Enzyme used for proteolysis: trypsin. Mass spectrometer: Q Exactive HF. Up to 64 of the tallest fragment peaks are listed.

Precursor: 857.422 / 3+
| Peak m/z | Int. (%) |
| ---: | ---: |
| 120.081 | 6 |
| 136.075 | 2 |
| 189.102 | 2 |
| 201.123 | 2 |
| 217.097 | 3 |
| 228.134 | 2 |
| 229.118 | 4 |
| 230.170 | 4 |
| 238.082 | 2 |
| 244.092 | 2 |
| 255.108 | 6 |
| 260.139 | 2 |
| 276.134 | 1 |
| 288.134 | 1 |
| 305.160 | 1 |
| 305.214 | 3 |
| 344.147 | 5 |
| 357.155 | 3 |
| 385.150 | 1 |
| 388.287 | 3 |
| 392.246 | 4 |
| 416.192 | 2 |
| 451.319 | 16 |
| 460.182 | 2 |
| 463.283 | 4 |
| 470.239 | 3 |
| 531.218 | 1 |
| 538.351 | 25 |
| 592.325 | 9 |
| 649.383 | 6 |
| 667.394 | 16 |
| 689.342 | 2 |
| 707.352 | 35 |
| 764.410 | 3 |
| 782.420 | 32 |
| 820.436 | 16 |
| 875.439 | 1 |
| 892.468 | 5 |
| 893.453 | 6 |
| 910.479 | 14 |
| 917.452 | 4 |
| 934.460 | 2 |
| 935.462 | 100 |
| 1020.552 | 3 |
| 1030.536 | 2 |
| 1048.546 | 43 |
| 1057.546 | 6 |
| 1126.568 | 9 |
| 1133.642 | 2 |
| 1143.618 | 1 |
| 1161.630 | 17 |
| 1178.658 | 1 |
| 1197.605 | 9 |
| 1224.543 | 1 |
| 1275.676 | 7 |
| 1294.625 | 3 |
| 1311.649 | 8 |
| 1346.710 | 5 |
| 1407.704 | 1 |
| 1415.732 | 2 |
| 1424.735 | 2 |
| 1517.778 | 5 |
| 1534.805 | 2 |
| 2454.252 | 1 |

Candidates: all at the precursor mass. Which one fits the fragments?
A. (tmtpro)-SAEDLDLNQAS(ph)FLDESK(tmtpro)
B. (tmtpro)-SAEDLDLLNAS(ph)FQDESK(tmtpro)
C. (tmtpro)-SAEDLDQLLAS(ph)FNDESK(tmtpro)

B

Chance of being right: 99%
Fragment ions:
m/z 120.081: imm F
m/z 201.123: int DL-CO
m/z 228.134: int LN
m/z 229.118: int DL
m/z 244.092: int QD
m/z 276.134: int FQ
m/z 305.214: tag ion
m/z 344.147: int DLD
m/z 392.246: b1+
m/z 451.319: y1+
m/z 463.283: b2+
m/z 538.351: y2+
m/z 592.325: b3+
m/z 649.383: y3-H2O+
m/z 667.394: y3+
m/z 689.342: b4-H2O+
m/z 707.352: b4+
m/z 764.410: y4-H2O+
m/z 782.420: y4+
m/z 820.436: b5+
m/z 892.468: y5-H2O+
m/z 893.453: y5-NH3+
m/z 910.479: y5+
m/z 917.452: b6-H2O+
m/z 935.462: b6+
m/z 1020.552: a7+
m/z 1030.536: b7-H2O+
m/z 1048.546: b7+
m/z 1057.546: y6+
m/z 1126.568: y7-H3PO4+
m/z 1133.642: a8+
m/z 1143.618: b8-H2O+
m/z 1161.630: b8+
m/z 1197.605: y8-H3PO4+
m/z 1224.543: y7+
m/z 1275.676: b9+
m/z 1311.649: y9-H3PO4+
m/z 1346.710: b10+
m/z 1415.732: b11-H3PO4+
m/z 1424.735: y10-H3PO4+